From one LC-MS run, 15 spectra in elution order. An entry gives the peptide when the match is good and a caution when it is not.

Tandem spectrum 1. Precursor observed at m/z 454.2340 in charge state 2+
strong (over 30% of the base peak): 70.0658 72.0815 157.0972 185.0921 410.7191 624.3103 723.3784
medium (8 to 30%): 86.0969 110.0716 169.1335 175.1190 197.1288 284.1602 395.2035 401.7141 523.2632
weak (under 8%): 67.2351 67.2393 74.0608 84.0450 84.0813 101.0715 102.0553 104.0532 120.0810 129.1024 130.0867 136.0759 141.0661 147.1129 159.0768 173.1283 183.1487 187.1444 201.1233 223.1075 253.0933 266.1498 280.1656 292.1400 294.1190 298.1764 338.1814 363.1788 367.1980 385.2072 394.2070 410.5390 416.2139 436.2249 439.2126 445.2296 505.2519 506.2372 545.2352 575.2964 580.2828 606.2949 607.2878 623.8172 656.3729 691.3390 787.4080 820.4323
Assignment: SPVTQGYR
Probability correct: 0.99
Assigned peaks: immonium P = 70.0658, immonium V = 72.0815, immonium T = 74.0608, immonium Q-NH3 = 84.0450, immonium Q = 101.0715, immonium Y = 136.0759, a2 = 157.0972, internal-PV-CO = 169.1335, internal-VT-CO = 173.1283, y1 = 175.1190, b2 = 185.0921, internal-PV = 197.1288, internal-VT = 201.1233, b3-H2O = 266.1498, internal-PVT-H2O = 280.1656, b3 = 284.1602, internal-PVT = 298.1764, y2 = 338.1814, b4-H2O = 367.1980, b4 = 385.2072, y3 = 395.2035, y7-H2O^2 = 401.7141, y7^2 = 410.7191, precursor-H2O^2 = 445.2296, y4-H2O = 505.2519, y4-NH3 = 506.2372, y4 = 523.2632, y5-H2O = 606.2949, y5-NH3 = 607.2878, y5 = 624.3103, y6 = 723.3784, y7 = 820.4323

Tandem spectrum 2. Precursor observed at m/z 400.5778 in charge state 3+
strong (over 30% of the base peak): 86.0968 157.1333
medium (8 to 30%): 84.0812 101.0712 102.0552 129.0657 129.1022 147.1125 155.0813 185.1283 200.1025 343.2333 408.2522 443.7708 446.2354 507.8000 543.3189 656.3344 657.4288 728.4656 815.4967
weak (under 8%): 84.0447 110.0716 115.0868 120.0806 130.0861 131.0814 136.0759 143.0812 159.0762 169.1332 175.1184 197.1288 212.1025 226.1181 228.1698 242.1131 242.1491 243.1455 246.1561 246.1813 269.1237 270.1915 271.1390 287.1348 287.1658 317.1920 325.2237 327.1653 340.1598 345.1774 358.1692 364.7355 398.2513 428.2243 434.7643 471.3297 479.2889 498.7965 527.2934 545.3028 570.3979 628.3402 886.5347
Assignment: LAGAASASVKPVK with an M+1 precursor
Probability correct: 0.99
Assigned peaks: immonium K-NH3 = 84.0812, immonium L/I = 86.0968, internal-AG-CO = 101.0712, internal-AA-CO = 115.0868, internal-AG = 129.0657, y1-H2O = 129.1022, y1-NH3 = 130.0861, internal-AS-CO = 131.0814, internal-AA = 143.0812, y1 = 147.1125, a2 = 157.1333, internal-AS = 159.0762, internal-PV-CO = 169.1332, b2 = 185.1283, internal-PV = 197.1288, internal-AGA = 200.1025, y2-H2O = 228.1698, b3 = 242.1491, y2 = 246.1813, internal-AGAA = 271.1390, internal-GAAS = 287.1348, y3-H2O = 325.2237, y3 = 343.2333, internal-SASV = 345.1774, y7^2 = 364.7355, y8^2 = 408.2522, y9-H2O^2 = 434.7643, y9^2 = 443.7708, y4 = 471.3297, y10^2 = 479.2889, y11-H2O^2 = 498.7965, y11^2 = 507.8000, y12^2 = 543.3189, y5 = 570.3979, y6 = 657.4288, y7 = 728.4656, y8 = 815.4967, y9 = 886.5347

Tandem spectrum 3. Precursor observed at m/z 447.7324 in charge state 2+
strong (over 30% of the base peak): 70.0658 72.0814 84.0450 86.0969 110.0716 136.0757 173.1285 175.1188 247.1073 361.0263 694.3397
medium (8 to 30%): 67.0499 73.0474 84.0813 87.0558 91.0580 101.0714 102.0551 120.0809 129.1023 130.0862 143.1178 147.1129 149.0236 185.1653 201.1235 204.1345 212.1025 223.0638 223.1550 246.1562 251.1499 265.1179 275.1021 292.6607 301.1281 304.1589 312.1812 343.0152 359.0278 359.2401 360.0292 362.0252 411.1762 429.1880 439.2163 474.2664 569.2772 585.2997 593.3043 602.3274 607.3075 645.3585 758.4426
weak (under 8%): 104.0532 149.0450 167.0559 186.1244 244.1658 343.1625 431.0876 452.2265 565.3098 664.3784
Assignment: SISPAYEK
Probability correct: 0.45
Assigned peaks: immonium P = 70.0658, immonium E-H2O = 84.0450, immonium K-NH3 = 84.0813, immonium L/I = 86.0969, immonium E = 102.0551, y1-H2O = 129.1023, y1-NH3 = 130.0862, immonium Y = 136.0757, y1 = 147.1129, a2 = 173.1285, b2 = 201.1235, y5^2 = 304.1589, y3 = 439.2163, y5 = 607.3075, y6 = 694.3397

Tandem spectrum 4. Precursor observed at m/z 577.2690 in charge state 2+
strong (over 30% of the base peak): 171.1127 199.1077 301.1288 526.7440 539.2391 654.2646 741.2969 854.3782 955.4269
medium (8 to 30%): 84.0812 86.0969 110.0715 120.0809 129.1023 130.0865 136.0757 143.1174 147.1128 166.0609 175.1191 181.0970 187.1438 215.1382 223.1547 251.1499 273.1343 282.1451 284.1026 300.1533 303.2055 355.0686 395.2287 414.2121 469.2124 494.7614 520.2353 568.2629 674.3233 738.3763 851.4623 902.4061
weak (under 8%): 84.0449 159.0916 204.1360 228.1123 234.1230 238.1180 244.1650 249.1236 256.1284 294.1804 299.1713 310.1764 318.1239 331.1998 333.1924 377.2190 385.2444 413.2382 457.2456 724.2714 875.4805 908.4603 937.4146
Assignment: TPTLSN[Deamidated]GFC[Carbamidomethyl]R
Probability correct: 0.99
Assigned peaks: immonium L/I = 86.0969, immonium F = 120.0809, a2 = 171.1127, y1 = 175.1191, b2-H2O = 181.0970, internal-TL-CO = 187.1438, b2 = 199.1077, internal-TL = 215.1382, b3-H2O = 282.1451, b3 = 300.1533, y2-NH3 = 318.1239, a4 = 385.2444, b4-H2O = 395.2287, b4 = 413.2382, y8-H2O^2 = 469.2124, y9^2 = 526.7440, y4 = 539.2391, precursor-H2O^2 = 568.2629, y5 = 654.2646, y6-NH3 = 724.2714, y6 = 741.2969, y7 = 854.3782, y8-H2O = 937.4146, y8 = 955.4269

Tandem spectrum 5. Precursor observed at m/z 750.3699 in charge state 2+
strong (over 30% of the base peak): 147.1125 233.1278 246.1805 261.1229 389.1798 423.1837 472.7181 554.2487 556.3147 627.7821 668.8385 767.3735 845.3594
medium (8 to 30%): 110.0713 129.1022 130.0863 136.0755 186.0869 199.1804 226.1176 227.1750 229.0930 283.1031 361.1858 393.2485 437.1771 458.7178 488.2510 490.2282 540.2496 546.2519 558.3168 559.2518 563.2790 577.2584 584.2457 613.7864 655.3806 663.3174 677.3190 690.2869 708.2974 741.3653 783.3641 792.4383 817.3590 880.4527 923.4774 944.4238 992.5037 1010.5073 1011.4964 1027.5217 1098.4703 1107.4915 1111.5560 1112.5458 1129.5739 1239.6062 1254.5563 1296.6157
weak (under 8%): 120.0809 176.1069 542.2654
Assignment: QGNATFIPQMYTK with an M+1 precursor
Probability correct: 0.80
Other candidates: QGN[Deamidated]ATFIPQMYTK 0.05
The extra dalton could be deamidation or an isotope peak.
Assigned peaks, taking the likeliest candidate: immonium F = 120.0809, y1-H2O = 129.1022, y1-NH3 = 130.0863, immonium Y = 136.0755, y1 = 147.1125, b2 = 186.0869, b3-NH3 = 283.1031, y4 = 542.2654, y12-NH3^2 = 677.3190, precursor-NH3^2 = 741.3653, y6 = 767.3735, y7 = 880.4527, y8-NH3 = 1010.5073, y8 = 1027.5217, y9-NH3 = 1111.5560, y11-NH3 = 1296.6157

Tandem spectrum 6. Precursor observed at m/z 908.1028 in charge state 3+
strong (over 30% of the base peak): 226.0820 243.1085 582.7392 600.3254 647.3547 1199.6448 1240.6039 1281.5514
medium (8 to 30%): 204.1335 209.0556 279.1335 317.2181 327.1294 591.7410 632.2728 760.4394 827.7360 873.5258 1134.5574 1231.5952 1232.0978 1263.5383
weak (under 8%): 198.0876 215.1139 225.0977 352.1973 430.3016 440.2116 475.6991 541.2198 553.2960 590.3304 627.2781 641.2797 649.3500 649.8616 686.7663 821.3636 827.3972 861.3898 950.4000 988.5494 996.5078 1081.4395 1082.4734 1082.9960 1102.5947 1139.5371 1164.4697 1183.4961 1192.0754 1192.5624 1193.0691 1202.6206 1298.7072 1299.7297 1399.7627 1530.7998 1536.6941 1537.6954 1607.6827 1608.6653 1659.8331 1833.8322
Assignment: NQPN[Deamidated]GGQQTHEMTVPNDLIGC[Carbamidomethyl]IIGK
Probability correct: 0.90
Assigned peaks: y2 = 204.1335, a2 = 215.1139, b2-H2O = 225.0977, b2-NH3 = 226.0820, b2 = 243.1085, y3 = 317.2181, internal-PND = 327.1294, y4 = 430.3016, internal-PNDL = 440.2116, internal-PNDLI = 553.2960, y5 = 590.3304, y11^2 = 600.3254, y6 = 647.3547, y12^2 = 649.8616, y7 = 760.4394, y23^3 = 827.3972, y8 = 873.5258, y9 = 988.5494, y10 = 1102.5947, y21^2 = 1134.5574, y22^2 = 1192.0754, y11 = 1199.6448, y23-H2O^2 = 1231.5952, y23-NH3^2 = 1232.0978, y23^2 = 1240.6039, y12 = 1298.7072, y13 = 1399.7627, y14 = 1530.7998, y15 = 1659.8331

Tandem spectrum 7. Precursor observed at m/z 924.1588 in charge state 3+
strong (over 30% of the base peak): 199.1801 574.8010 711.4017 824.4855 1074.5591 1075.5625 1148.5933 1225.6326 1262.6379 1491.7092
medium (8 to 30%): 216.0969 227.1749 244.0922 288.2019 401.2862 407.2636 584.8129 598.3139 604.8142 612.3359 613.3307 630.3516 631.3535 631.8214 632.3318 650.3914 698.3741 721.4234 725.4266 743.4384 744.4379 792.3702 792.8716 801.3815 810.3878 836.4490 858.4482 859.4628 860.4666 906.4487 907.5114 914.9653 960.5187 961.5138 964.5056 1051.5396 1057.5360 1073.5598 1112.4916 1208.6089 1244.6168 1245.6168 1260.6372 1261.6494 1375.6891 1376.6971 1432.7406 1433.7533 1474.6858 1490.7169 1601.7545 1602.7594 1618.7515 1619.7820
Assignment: VPAATSAIITNEGIGINPSQN[Deamidated]AGSVFLK
Probability correct: 0.90
Assigned peaks: internal-II-CO = 199.1801, internal-TN = 216.0969, internal-II = 227.1749, internal-NE = 244.0922, y3 = 407.2636, y11^2 = 574.8010, b7 = 598.3139, y12^2 = 631.8214, y6 = 650.3914, b8 = 711.4017, y7 = 721.4234, b9 = 824.4855, y8 = 836.4490, y9 = 964.5056, y10 = 1051.5396, y11 = 1148.5933, b13-NH3 = 1208.6089, b13 = 1225.6326, y12-H2O = 1244.6168, y12-NH3 = 1245.6168, y12 = 1262.6379, y14 = 1432.7406, y14+i = 1433.7533

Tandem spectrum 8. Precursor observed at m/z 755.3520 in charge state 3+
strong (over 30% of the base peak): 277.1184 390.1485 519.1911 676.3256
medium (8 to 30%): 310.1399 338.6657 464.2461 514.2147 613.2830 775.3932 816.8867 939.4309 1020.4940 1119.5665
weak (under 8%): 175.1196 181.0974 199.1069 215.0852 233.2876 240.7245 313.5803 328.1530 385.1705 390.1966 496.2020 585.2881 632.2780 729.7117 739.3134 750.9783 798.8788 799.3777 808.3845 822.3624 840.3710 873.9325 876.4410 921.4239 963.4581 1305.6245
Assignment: C[Pyro-carbamidomethyl]VFELPTEGEVGSTVPDTSTR
Probability correct: 0.70
Assigned peaks: y1 = 175.1196, internal-PT-H2O = 181.0974, internal-PT = 199.1069, a2 = 215.0852, internal-FE = 277.1184, y6^2 = 338.6657, internal-PTEG = 385.1705, b3 = 390.1485, y4 = 464.2461, internal-PTEGE = 514.2147, b4 = 519.1911, internal-PTEGEV = 613.2830, b5 = 632.2780, y6 = 676.3256, y7 = 775.3932, y16-NH3^2 = 808.3845, y16^2 = 816.8867, y8 = 876.4410, y10 = 1020.4940, y11 = 1119.5665, y13 = 1305.6245

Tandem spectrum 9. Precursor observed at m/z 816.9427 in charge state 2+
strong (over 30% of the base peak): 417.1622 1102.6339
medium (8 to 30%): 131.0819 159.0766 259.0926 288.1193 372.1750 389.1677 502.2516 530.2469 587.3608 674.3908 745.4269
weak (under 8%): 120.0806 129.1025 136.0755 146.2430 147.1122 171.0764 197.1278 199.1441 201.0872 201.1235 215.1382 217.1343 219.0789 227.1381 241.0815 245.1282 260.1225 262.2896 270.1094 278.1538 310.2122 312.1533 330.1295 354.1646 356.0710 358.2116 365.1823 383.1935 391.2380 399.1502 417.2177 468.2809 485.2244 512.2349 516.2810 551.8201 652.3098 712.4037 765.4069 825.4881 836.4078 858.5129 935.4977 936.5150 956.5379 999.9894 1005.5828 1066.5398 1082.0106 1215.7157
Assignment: SAEEIPFLASPVIMK with an M+1 precursor
Probability correct: 0.99
Assigned peaks: immonium F = 120.0806, y1-H2O = 129.1025, a2 = 131.0819, y1 = 147.1122, b2 = 159.0766, internal-PV = 197.1278, internal-AE = 201.0872, internal-PF-CO = 217.1343, internal-EE-H2O = 241.0815, internal-PF = 245.1282, internal-EE = 259.0926, a3 = 260.1225, b3-H2O = 270.1094, y2 = 278.1538, b3 = 288.1193, internal-PVI = 310.2122, internal-AEE = 330.1295, internal-EEI-H2O = 354.1646, internal-IPF = 358.2116, internal-EEI = 372.1750, a4 = 389.1677, y3 = 391.2380, b4-H2O = 399.1502, b4 = 417.1622, a5 = 502.2516, b5-H2O = 512.2349, internal-PFLAS = 516.2810, b5 = 530.2469, y10^2 = 551.8201, y5 = 587.3608, y6 = 674.3908, y7 = 745.4269, y8 = 858.5129, y9 = 1005.5828, y10 = 1102.6339, y11 = 1215.7157

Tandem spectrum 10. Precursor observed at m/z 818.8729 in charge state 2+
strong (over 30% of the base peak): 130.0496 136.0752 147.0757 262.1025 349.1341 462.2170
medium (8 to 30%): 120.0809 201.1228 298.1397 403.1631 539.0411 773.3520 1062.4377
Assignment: ESVSQEIC[Carbamidomethyl]ELLSDQ
Probability correct: 0.90
Assigned peaks: y1-NH3 = 130.0496, y1 = 147.0757, internal-LS = 201.1228, y2 = 262.1025, b3-H2O = 298.1397, y3 = 349.1341, internal-EIC[Carbamidomethyl] = 403.1631, y4 = 462.2170, b9 = 1062.4377

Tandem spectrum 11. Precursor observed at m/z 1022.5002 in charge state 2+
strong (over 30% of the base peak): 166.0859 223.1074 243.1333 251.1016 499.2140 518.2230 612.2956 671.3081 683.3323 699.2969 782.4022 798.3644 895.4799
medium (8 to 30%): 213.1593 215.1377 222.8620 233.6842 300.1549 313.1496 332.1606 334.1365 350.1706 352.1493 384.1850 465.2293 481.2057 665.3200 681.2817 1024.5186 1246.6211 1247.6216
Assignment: SYVEGYVPSQADLAVLEGF
Probability correct: 0.90
Assigned peaks: y1 = 166.0859, internal-VL = 213.1593, internal-LE-CO = 215.1377, y2 = 223.1074, internal-LE = 243.1333, b2 = 251.1016, internal-ADL = 300.1549, internal-PSQ = 313.1496, b3-H2O = 332.1606, y3-H2O = 334.1365, b3 = 350.1706, y3 = 352.1493, internal-PSQA = 384.1850, y4 = 465.2293, internal-PSQAD = 499.2140, b5-H2O = 518.2230, internal-PSQADL = 612.2956, b6-H2O = 681.2817, b6 = 699.2969, b7 = 798.3644, y12 = 1246.6211, y12+i = 1247.6216

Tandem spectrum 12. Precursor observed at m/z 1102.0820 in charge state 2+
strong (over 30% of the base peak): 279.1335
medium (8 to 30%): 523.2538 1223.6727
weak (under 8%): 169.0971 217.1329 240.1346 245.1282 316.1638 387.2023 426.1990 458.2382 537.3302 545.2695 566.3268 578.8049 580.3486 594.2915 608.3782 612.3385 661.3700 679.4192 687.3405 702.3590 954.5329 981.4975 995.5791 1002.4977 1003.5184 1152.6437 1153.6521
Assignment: LVGPAVAAPAAYAAPAFAAPFPY
Probability correct: 0.90
Assigned peaks: internal-PA = 169.0971, internal-PF-CO = 217.1329, internal-AAP = 240.1346, internal-PF = 245.1282, y2 = 279.1335, internal-PAF = 316.1638, internal-APAF = 387.2023, y3 = 426.1990, internal-PAFAA = 458.2382, y4 = 523.2538, b6 = 537.3302, internal-PAAYAA = 545.2695, y5 = 594.2915, b7 = 608.3782, b8 = 679.4192, b13 = 1152.6437, b13+i = 1153.6521, b14 = 1223.6727

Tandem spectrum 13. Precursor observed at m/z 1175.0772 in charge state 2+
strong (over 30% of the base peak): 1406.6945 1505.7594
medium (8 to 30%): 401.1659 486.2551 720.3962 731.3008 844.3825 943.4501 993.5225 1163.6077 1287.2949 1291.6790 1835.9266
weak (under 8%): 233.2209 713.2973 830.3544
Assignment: LDGDIGC[Carbamidomethyl]LVN[Deamidated]GAGLAMATMDIIK
Probability correct: 0.90
Assigned peaks: b4 = 401.1659, b7-H2O = 713.2973, y6 = 720.3962, b7 = 731.3008, b8 = 844.3825, b9 = 943.4501, y9 = 993.5225, y11 = 1163.6077, y13 = 1291.6790, y14 = 1406.6945, y15 = 1505.7594, y18 = 1835.9266

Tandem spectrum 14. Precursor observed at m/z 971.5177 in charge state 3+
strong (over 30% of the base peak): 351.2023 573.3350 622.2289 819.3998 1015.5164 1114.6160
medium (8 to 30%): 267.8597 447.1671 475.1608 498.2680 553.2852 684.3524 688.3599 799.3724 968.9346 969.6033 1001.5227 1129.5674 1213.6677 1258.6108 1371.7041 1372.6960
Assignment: LGKPEEYALLVQSIIENPVMN[Deamidated]GEVIR
Probability correct: 0.90
Assigned peaks: y5 = 573.3350, y6 = 688.3599, y7 = 819.3998, b9 = 1001.5227, y9 = 1015.5164, b10 = 1114.6160, y10 = 1129.5674, b11 = 1213.6677, y11 = 1258.6108, y12 = 1371.7041, y12+i = 1372.6960

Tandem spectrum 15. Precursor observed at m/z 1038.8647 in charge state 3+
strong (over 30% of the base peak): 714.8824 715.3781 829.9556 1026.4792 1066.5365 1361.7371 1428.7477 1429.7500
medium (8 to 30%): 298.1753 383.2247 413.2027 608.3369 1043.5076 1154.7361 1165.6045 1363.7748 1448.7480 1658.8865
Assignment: TQQEINSELPDISPLSPVVSLEESNIFK with an M+1 precursor
Probability correct: 0.50
Other candidates: TQQEIN[Deamidated]SELPDISPLSPVVSLEESNIFK 0.30; TQ[Deamidated]QEINSELPDISPLSPVVSLEESNIFK 0.05; TQQ[Deamidated]EINSELPDISPLSPVVSLEESNIFK 0.05
The extra dalton could be deamidation or an isotope peak.
Assigned peaks, taking the likeliest candidate: internal-ISP = 298.1753, internal-SPVV = 383.2247, internal-PDIS = 413.2027, y5 = 608.3369, y15^2 = 829.9556, b9-NH3 = 1026.4792, b9 = 1043.5076, y9 = 1066.5365, y10 = 1165.6045, y12 = 1361.7371, y13 = 1448.7480, y15 = 1658.8865

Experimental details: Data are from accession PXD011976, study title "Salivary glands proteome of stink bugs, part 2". Sample origin: Nezara viridula. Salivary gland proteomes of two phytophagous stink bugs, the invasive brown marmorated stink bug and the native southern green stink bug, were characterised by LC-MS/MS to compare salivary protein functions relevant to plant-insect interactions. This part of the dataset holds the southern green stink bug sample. Sample conditions: material: salivary glands; sex and stage: mature female; extract: soluble protein extract, trypsin digest. Digestion enzyme: trypsin. Instrument = Q Exactive Plus.